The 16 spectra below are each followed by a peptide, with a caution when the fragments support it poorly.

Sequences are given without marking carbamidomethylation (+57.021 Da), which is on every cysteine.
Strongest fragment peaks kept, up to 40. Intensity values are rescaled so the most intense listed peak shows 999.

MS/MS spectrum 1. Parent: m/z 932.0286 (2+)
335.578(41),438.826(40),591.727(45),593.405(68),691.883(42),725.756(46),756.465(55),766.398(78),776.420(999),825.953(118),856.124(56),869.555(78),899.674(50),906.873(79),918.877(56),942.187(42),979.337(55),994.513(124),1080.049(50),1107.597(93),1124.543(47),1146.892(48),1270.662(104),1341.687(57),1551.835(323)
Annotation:
* 776.420 = y13^2+
* 1551.835 = y13
* 994.513 = y8
* 825.953 = y14^2+
* 1270.662 = y10
* 1107.597 = y9
* 869.555 = b8
* 766.398 = y6
* 593.405 = b6
* 1341.687 = y11
* 756.465 = b7
Top hit: VLVPLAYIDLDEYVLK
Est. probability: 45%
Alternative assignments: VIVPLAYIDLDEYVLK [45%]
Precursor neutral mass: 1862.043 Da

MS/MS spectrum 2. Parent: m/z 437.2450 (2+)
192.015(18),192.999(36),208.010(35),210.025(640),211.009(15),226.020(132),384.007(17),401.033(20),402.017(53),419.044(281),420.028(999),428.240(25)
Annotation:
* 428.240 = p-H2O^2+
Top hit: QLYPGAPK
Est. probability: 60%
Alternative assignments: something else [40%]
Precursor neutral mass: 872.475 Da

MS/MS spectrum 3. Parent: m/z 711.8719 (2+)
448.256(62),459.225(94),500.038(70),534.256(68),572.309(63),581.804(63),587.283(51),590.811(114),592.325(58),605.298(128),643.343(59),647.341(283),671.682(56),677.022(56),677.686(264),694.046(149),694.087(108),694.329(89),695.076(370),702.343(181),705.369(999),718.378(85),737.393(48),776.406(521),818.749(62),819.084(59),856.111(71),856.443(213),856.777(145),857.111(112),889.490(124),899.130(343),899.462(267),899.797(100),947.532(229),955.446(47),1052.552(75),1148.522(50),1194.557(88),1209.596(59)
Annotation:
* 705.369 = y7
* 776.406 = y8
* 647.341 = b5
* 889.490 = y9
* 590.811 = y11^2+
* 718.378 = b6
* 1052.552 = y10
* 534.256 = b4
Top hit: IEQYLAPGGYGVR
Est. probability: 90%
Calculated mass: 1421.7303 Da
Precursor error: -0.7 ppm
Precursor neutral mass: 1421.729 Da
Order taken from the database: I1-E2, P7-R13

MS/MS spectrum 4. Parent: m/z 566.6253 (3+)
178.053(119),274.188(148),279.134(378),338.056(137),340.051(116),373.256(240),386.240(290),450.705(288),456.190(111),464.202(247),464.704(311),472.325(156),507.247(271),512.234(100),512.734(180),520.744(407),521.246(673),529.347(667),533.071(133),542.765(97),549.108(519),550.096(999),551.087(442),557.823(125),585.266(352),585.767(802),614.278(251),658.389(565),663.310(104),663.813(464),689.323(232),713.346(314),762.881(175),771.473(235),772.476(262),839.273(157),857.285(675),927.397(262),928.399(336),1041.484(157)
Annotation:
* 529.347 = y5
* 658.389 = y6
* 520.744 = b9^2+
* 585.266 = b10^2+
* 386.240 = y7^2+
* 927.397 = b8
* 464.202 = b8^2+
* 373.256 = y3
* 771.473 = y7
* 472.325 = y4
* 274.188 = y2
* 663.310 = b12^2+
* 512.234 = b9-NH3^2+
Top hit: GQFHENDVIEGVVVR
Est. probability: 90%
Calculated mass: 1696.8533 Da
Precursor error: +0.5 ppm
Precursor neutral mass: 1696.854 Da
Order taken from the database: G1-V8, V14-R15

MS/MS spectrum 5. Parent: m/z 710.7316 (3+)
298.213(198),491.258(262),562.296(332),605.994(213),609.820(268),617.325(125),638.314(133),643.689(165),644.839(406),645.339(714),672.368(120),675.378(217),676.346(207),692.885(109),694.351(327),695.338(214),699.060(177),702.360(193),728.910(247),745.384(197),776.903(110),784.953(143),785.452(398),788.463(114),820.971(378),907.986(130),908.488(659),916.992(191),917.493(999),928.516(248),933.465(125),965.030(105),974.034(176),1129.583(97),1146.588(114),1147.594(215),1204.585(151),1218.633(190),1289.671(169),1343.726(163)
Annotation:
* 562.296 = y5
* 491.258 = y4
* 675.378 = y6
* 298.213 = b3
* 916.992 = y17^2+
* 907.986 = y17-H2O^2+
* 788.463 = y7
* 965.030 = y18-NH3^2+
Top hit: ALLPAITETFDGIILANTTR
Est. probability: 90%
Calculated mass: 2129.1732 Da
Precursor error: -0.1 ppm
Precursor neutral mass: 2129.173 Da
Order taken from the database: A1-L3, P4-I13, N17-R20

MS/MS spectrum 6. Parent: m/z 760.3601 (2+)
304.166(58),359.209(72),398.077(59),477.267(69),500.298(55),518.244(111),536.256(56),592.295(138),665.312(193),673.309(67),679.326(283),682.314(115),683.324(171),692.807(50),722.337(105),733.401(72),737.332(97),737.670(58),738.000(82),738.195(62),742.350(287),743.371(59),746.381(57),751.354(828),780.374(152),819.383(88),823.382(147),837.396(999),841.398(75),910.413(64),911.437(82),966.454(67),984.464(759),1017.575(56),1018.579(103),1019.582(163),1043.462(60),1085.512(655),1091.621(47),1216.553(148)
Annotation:
* 837.396 = y8
* 751.354 = p-H2O^2+
* 984.464 = y9
* 1085.512 = y10
* 679.326 = y6
* 665.312 = b6-H2O
* 683.324 = b6
* 780.374 = y7
* 1216.553 = y11
* 823.382 = b8-H2O
* 592.295 = y5
* 682.314 = y12^2+
* 518.244 = b5-H2O
* 722.337 = b7-H2O
* 819.383 = y8-H2O
* 841.398 = b8
* 477.267 = y4
* 673.309 = y12-H2O^2+
* 966.454 = y9-H2O
* 910.413 = b9-H2O
* 304.166 = b3
* 536.256 = b5
Top hit: VGFMTFGTSDQTTK
Est. probability: 99%
Calculated mass: 1518.7024 Da
Precursor error: +2.1 ppm
Precursor neutral mass: 1518.706 Da
Order taken from the database: V1-G2, Q11-K14

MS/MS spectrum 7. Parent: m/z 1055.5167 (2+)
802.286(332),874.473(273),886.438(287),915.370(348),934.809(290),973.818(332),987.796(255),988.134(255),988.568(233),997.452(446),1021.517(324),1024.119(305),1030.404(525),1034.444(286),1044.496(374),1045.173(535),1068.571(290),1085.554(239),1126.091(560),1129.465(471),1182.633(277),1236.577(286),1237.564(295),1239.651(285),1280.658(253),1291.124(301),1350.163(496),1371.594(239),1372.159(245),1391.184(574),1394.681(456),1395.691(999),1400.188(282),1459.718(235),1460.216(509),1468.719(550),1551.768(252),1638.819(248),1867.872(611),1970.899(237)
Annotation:
* 1394.681 = y12
* 1236.577 = b11
* 874.473 = y8
Top hit: TLEESGVDYELTEVMGLPK
Est. probability: 60%
Alternative assignments: something else [40%]
Precursor neutral mass: 2109.019 Da

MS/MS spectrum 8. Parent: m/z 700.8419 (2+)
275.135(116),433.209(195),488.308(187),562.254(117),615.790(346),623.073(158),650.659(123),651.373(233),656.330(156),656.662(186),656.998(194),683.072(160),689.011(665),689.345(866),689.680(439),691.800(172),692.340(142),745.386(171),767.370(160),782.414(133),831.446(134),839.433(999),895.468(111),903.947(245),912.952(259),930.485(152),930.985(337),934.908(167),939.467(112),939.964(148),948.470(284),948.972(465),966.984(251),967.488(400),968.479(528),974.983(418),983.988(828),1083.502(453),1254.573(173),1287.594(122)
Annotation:
* 839.433 = y7
* 968.479 = y8
* 1083.502 = y9
* 615.790 = y10^2+
* 651.373 = y5
* 433.209 = b4
* 488.308 = y4
* 1254.573 = b11
* 782.414 = y6
* 1287.594 = y11
* 562.254 = b5
Top hit: LGFDEGMYDLIK
Est. probability: 99%
Calculated mass: 1399.6694 Da
Precursor error: -0.1 ppm
Precursor neutral mass: 1399.669 Da
Order taken from the database: D9-I11

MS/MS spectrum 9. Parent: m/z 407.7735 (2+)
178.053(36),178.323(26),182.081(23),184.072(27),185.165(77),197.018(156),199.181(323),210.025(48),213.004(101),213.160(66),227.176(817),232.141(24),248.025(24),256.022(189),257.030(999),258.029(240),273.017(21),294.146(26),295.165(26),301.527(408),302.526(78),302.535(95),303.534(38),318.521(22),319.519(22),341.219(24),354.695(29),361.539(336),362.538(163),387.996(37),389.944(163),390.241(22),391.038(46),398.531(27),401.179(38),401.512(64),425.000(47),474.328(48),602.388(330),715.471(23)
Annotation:
* 602.388 = y5
* 185.165 = a2
* 213.160 = b2
* 474.328 = y4
* 341.219 = b3
* 715.471 = y6
Top hit: VLQLITK
Est. probability: 80%
Alternative assignments: something else [20%]
Precursor neutral mass: 813.532 Da

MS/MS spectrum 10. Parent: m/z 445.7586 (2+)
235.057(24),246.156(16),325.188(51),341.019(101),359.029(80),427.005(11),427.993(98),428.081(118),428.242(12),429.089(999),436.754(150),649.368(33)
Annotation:
* 436.754 = p-H2O^2+
* 325.188 = y5^2+
* 649.368 = y5
Top hit: QLPTYLR
Est. probability: 60%
Alternative assignments: something else [40%]
Precursor neutral mass: 889.503 Da

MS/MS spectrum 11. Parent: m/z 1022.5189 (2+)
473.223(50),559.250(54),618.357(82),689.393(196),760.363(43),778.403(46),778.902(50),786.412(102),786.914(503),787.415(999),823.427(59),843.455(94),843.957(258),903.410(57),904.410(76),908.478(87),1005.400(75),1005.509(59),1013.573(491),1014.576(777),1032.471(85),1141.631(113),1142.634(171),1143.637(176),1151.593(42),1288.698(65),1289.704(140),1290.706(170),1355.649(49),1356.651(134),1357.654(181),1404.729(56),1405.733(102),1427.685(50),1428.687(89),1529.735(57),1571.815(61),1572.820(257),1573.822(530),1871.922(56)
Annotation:
* 1013.573 = y9
* 689.393 = y6
* 1141.631 = y10
* 786.412 = y14^2+
* 618.357 = y5
* 1288.698 = y11
* 1571.815 = y14
* 903.410 = b8
* 473.223 = b4
* 1355.649 = b12
Top hit: TEELPADFQPQVATTQLR
Est. probability: 90%
Calculated mass: 2043.0273 Da
Precursor error: -2.0 ppm
Precursor neutral mass: 2043.023 Da
Order taken from the database: T1-L4, P5-D7, P10-V12, T14-R18

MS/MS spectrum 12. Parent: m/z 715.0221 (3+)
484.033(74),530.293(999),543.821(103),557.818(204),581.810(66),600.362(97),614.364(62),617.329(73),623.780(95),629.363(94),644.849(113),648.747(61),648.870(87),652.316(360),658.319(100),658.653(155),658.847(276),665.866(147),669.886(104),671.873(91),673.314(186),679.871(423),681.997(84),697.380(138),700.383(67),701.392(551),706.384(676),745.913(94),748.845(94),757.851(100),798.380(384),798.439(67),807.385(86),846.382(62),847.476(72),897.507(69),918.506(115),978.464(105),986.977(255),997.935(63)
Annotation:
* 530.293 = y5
* 986.977 = y20^2+
* 673.314 = y13^2+
* 658.653 = y20^3+ iso1
* 978.464 = y20-NH3^2+
* 658.319 = y20^3+
* 623.780 = y12^2+
* 629.363 = y6
* 897.507 = b10
* 798.439 = b9
Top hit: GIPGSSVTVVDDEGNSVPANTK
Est. probability: 60%
Alternative assignments: something else [40%]
Precursor neutral mass: 2142.044 Da

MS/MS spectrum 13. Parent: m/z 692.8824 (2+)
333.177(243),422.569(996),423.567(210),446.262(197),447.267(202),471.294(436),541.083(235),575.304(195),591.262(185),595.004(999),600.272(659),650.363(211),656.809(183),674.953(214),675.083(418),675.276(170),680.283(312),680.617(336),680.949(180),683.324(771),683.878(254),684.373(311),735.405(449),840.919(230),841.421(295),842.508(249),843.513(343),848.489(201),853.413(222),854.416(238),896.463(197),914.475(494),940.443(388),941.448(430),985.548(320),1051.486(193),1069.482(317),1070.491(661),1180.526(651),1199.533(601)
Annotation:
* 914.475 = b8
* 735.405 = y6
* 471.294 = y4
* 985.548 = y8
* 684.373 = p-NH3^2+
* 683.878 = p-H2O^2+
* 650.363 = b6
* 848.489 = y7
* 896.463 = b8-H2O
Top hit: LNTAHITYPLNK
Est. probability: 90%
Calculated mass: 1383.7510 Da
Precursor error: -0.6 ppm
Precursor neutral mass: 1383.750 Da
Order taken from the database: L1-A4, T7-Y8, P9-K12

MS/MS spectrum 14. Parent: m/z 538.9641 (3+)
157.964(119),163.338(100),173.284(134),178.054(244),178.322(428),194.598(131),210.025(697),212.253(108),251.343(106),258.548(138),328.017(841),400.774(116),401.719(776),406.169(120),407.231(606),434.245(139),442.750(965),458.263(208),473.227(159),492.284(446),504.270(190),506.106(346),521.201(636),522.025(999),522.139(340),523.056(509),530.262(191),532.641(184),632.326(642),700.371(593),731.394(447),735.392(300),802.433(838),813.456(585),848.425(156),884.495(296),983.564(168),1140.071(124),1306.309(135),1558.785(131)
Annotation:
* 802.433 = y7
* 401.719 = y7^2+
* 632.326 = y5
* 700.371 = b6
* 813.456 = b7
* 731.394 = y6
* 884.495 = b8
* 458.263 = y8^2+
* 504.270 = y4
* 983.564 = b9
Top hit: QLLVDMIAVQDLEK
Est. probability: 90%
Calculated mass: 1613.8698 Da
Precursor error: +0.4 ppm
Precursor neutral mass: 1613.870 Da
Order taken from the database: Q1-M6, D11-K14

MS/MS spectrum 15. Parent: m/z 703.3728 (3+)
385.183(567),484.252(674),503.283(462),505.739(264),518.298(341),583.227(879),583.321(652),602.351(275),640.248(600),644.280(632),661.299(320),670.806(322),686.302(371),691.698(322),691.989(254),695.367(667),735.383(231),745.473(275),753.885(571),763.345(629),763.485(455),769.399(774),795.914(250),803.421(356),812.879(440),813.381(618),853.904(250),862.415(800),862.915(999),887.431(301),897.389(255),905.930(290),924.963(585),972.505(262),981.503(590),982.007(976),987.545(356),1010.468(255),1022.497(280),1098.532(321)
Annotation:
* 982.007 = y19-NH3^2+
* 503.283 = y4
* 987.545 = y9
* 518.298 = b4
* 1022.497 = b10
* 602.351 = y5
* 795.914 = y16^2+
Top hit: QYLITGGTGMVGSQLVNEIK
Est. probability: 90%
Calculated mass: 2107.0983 Da
Precursor error: -0.8 ppm
Precursor neutral mass: 2107.097 Da
Order taken from the database: Q1-I4, T5-M10, G12-L15, N17-K20

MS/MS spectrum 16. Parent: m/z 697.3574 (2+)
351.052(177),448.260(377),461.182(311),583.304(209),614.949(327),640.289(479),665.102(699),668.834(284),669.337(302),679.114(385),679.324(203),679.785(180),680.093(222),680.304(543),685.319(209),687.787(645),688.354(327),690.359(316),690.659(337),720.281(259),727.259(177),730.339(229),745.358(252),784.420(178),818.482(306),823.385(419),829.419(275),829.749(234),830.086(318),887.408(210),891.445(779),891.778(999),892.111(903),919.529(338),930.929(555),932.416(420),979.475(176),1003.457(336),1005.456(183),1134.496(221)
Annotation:
* 448.260 = y4
* 919.529 = y9
* 688.354 = p-H2O^2+
* 818.482 = y8
* 583.304 = y11^2+
Top hit: IDMDTSGLLMVAK
Est. probability: 90%
Calculated mass: 1392.6993 Da
Precursor error: +0.7 ppm
Precursor neutral mass: 1392.700 Da
Order taken from the database: I1-D2, M3-D4, S6-L9, M10-K13

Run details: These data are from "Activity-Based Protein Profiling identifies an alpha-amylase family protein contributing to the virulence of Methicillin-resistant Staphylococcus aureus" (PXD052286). The sample analysed here came from Staphylococcus aureus. Activity-based protein profiling was used to find active retaining glycosidases in methicillin-resistant Staphylococcus aureus as possible drug targets. Live USA300 JE2 cells were labelled with a cocktail of three biotinylated glycosidase probes or with DMSO vehicle, in three biological replicates, and the probe-bound proteins were enriched on streptavidin and identified by LC-MS/MS. Candidate enzymes were then tested by CRISPRi silencing for growth, biofilm formation and virulence. Recorded for this sample: strain: USA300 JE2; material: cells; medium: tryptic soy agar with 100 mM MgCl2; time: 24 h growth; extract: streptavidin enrichment of probe-labelled proteins. Protease: trypsin. Acquisition: CID on LTQ Orbitrap.